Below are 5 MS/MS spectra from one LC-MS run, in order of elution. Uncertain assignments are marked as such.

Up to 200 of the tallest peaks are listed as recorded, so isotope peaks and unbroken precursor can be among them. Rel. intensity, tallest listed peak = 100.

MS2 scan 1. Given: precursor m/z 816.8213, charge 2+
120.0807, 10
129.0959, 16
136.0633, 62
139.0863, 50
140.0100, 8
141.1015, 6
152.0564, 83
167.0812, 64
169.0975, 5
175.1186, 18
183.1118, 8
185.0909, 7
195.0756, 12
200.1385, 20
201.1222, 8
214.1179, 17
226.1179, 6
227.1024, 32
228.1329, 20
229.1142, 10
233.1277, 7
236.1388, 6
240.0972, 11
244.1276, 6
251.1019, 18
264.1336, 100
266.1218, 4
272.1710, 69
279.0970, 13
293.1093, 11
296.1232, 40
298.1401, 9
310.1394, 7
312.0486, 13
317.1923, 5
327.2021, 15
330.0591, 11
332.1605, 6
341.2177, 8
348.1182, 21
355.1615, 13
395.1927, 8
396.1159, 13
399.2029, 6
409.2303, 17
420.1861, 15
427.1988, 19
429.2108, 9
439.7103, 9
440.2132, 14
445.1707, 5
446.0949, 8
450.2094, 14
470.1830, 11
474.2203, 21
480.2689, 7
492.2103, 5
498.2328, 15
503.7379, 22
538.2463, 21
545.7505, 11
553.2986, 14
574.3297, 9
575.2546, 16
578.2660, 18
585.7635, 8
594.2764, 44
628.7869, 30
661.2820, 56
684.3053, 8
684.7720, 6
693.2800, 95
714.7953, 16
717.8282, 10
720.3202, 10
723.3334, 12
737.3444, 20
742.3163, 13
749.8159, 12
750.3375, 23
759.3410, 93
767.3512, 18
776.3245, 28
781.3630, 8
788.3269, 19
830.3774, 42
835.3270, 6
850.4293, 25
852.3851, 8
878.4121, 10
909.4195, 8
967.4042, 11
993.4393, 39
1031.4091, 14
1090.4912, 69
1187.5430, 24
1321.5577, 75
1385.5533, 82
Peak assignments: a2 251.1019, b2 279.0970, y2-NH3 293.1093, y2 310.1394, internal PYA 332.1605, b3-H3PO4 348.1182, y3-H2O 420.1861, internal PPYA 429.2108, b4-H3PO4 445.1707, b3 446.0949, internal PSHQ 450.2094, y9++ 545.7505, y4 575.2546, internal PSHQQ 578.2660, y10-NH3++ 585.7635, y10++ 594.2764, y11-H3PO4++ 628.7869, y6-NH3 742.3163, y6 759.3410, b7-H3PO4 776.3245, y7 830.3774, y8 993.4393, y9 1090.4912, y10 1187.5430
Possible identities: {"DYS[+79.9663]PPYAPSHQQY": 0.99}
Intensity explained: 27%
Cleavages seen: 8 of 12
Species: Mus musculus
Order taken from the database: D1-Y2, P8-S9, H10-Q11, Q12-Y13

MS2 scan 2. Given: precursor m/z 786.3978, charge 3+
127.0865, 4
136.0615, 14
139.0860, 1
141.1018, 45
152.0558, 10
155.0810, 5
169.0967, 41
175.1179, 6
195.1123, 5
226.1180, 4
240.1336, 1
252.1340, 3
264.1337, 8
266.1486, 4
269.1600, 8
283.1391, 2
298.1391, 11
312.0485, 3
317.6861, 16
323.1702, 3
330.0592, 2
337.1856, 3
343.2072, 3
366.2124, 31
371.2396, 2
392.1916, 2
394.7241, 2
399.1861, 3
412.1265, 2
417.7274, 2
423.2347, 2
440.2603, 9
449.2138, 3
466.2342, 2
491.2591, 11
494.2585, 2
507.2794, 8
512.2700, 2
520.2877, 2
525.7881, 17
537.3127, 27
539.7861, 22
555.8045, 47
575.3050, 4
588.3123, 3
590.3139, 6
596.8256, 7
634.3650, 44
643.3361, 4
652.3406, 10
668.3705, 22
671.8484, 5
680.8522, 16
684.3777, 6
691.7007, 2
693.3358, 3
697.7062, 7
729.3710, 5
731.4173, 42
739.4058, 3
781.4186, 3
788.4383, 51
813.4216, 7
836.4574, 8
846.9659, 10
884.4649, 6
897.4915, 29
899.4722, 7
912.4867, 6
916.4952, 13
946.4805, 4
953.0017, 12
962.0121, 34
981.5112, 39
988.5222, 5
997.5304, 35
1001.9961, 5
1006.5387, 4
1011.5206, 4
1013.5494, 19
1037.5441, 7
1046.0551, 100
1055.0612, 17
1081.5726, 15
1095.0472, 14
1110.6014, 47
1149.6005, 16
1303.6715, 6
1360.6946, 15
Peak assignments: internal GP-CO 127.0865, a2 141.1018, internal GP 155.0810, b2 169.0967, y1 175.1179, internal PP 195.1123, internal PQ 226.1180, internal APA 240.1336, internal GPP 252.1340, b3 266.1486, y5++ 269.1600, internal PQG 283.1391, internal PAE 298.1391, y6++ 317.6861, internal PPQ 323.1702, b4 337.1856, y3 343.2072, y7++ 366.2124, internal TLR 371.2396, y8++ 394.7241, internal PAET 399.1861, internal PFS[+79.9663] 412.1265, y4-NH3 423.2347, y4 440.2603, y10++ 507.2794, internal PAETL 512.2700, y5-NH3 520.2877, y5 537.3127, y11++ 555.8045, b11-H3PO4++ 575.3050, y12-H3PO4++ 590.3139, y6 634.3650, internal PAETLR 668.3705, y7 731.4173, y8 788.4383, b16-H3PO4++ 813.4216, b8 836.4574, y16-H3PO4++ 846.9659, y17-H3PO4++ 897.4915, y9-NH3 899.4722, y9 916.4952, y17++ 946.4805, y18-H3PO4++ 962.0121, y19-H3PO4++ 997.5304, y18-H2O++ 1001.9961, y10 1013.5494, y20-H3PO4++ 1046.0551, y21-H3PO4++ 1081.5726, y20++ 1095.0472, y11 1110.6014, b11-H3PO4 1149.6005
Possible identities: {"PAPAETLRPFS[+79.9663]PPQGPPPPPAR": 0.99}
Intensity explained: 74%
Cleavages seen: 15 of 21
Order taken from the database: P1-A2, T6-R8, P9-S11, P20-A21

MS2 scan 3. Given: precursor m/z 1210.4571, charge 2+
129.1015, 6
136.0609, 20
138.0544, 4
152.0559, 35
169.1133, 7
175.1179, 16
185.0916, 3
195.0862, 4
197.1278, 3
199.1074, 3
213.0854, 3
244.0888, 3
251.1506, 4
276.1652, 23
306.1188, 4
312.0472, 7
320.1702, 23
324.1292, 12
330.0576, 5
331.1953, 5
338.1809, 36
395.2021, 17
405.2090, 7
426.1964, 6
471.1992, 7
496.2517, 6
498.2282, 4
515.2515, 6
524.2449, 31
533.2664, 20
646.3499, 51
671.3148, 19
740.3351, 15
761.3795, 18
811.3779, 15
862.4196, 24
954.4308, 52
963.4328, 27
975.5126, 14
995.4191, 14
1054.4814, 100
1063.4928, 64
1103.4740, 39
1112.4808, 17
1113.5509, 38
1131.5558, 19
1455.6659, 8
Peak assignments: y1 175.1179, internal HG 195.0862, internal LH 251.1506, y2 276.1652, internal HGE-H2O 306.1188, b3-H2O 320.1702, internal HGE 324.1292, b3 338.1809, b4 395.2021, y3 405.2090, internal HGEF 471.1992, a5 496.2517, y4-H2O 515.2515, b5 524.2449, y4 533.2664, y5 646.3499, b6 671.3148, b7-H3PO4 740.3351, y6 761.3795, b8-H3PO4 811.3779, y7 862.4196, y8 975.5126, y10-H3PO4 1131.5558
Possible identities: {"SLHGEFS[+79.9663]AS[+79.9663]DSS[+79.9663]LTDIQETR": 0.65, "SLHGEFS[+79.9663]AS[+79.9663]DS[+79.9663]SLTDIQETR": 0.35}
The doubt is over which residue is modified.
Species: Mus musculus

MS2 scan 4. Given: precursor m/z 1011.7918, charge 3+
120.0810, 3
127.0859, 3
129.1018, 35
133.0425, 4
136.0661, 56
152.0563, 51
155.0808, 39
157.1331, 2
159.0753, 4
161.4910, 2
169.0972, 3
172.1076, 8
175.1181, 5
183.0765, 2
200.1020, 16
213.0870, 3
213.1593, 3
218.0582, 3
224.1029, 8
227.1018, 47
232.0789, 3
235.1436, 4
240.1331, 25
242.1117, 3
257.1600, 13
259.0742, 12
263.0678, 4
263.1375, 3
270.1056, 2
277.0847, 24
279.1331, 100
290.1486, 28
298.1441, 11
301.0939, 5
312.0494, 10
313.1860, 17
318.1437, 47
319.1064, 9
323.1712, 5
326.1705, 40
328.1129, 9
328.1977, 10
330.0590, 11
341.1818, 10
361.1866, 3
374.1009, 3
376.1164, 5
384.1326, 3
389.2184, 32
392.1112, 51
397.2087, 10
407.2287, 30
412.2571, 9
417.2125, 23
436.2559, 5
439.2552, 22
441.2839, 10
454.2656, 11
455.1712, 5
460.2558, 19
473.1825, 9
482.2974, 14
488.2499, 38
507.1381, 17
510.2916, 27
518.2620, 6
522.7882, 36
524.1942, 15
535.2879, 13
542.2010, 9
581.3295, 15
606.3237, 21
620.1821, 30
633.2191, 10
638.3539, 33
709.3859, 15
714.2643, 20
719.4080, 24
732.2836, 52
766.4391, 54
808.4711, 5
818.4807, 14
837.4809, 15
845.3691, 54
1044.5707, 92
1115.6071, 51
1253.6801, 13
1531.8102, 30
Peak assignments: Imm-C(cam) 133.0425, b2-CH4SO 213.0870, internal PGS-H2O 224.1029, internal PGS 242.1117, b2-H2O 259.0742, internal DPG 270.1056, b2 277.0847, y2 279.1331, internal LAQ 313.1860, internal PGY 318.1437, internal PEV 326.1705, b3-CH4SO 328.1129, internal AQK 328.1977, internal PGSV 341.1818, b3-H2O 374.1009, y3-H2O 389.2184, b3 392.1112, internal VAPE 397.2087, y3 407.2287, internal VLAQ 412.2571, internal PGYV 417.2125, internal PEVL 439.2552, internal LAQK 441.2839, internal PGSVL 454.2656, internal PGYVA 488.2499, internal PEVLA 510.2916, y4-NH3 518.2620, y9++ 522.7882, y4 535.2879, y5 606.3237, b6 633.2191, internal PEVLAQ 638.3539, y6 719.4080, b7 732.2836, y7 818.4807, b8 845.3691, y9 1044.5707, y10 1115.6071, y14 1531.8102
Possible identities: {"M[+15.9949]EDPGSVLSTAC[+57.0215]GT[+79.9663]PGYVAPEVLAQKPY": 0.55, "M[+15.9949]EDPGSVLS[+79.9663]TAC[+57.0215]GTPGYVAPEVLAQKPY": 0.25, "M[+15.9949]EDPGSVLST[+79.9663]AC[+57.0215]GTPGYVAPEVLAQKPY": 0.15}
The doubt is over which residue is modified.
Species: Mus musculus

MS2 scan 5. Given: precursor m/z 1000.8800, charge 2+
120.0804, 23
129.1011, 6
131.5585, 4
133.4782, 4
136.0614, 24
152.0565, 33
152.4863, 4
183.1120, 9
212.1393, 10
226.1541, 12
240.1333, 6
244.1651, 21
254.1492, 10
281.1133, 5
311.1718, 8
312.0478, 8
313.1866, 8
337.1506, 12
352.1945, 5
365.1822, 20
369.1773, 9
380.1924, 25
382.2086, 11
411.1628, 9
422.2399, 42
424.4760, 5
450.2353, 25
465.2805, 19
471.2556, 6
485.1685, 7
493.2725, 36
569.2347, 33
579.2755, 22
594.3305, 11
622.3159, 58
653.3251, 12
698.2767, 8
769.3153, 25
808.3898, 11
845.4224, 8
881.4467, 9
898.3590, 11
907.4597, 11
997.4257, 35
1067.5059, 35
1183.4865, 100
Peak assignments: y1-H2O 129.1011, y2-H2O 226.1541, y2 244.1651, b3-H3PO4 254.1492, b4-H3PO4 311.1718, y3-H3PO4 313.1866, y3 411.1628, y5-H3PO4 471.2556, y5 569.2347, y6 698.2767, y7 769.3153, y8 898.3590, y9 997.4257, y11 1183.4865
Possible identities: {"AS[+79.9663]LGS[+79.9663]LEGEVEAEASS[+79.9663]PK": 0.90}
Intensity explained: 36%
Cleavages seen: 8 of 17
Species: Mus musculus
Order taken from the database: A1-E7, G8-E9, A14-S15, P17-K18

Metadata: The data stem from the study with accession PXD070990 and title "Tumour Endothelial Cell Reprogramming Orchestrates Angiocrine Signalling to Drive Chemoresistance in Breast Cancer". Species of origin: Mus musculus. The protease here was trypsin. Data acquired on Q Exactive.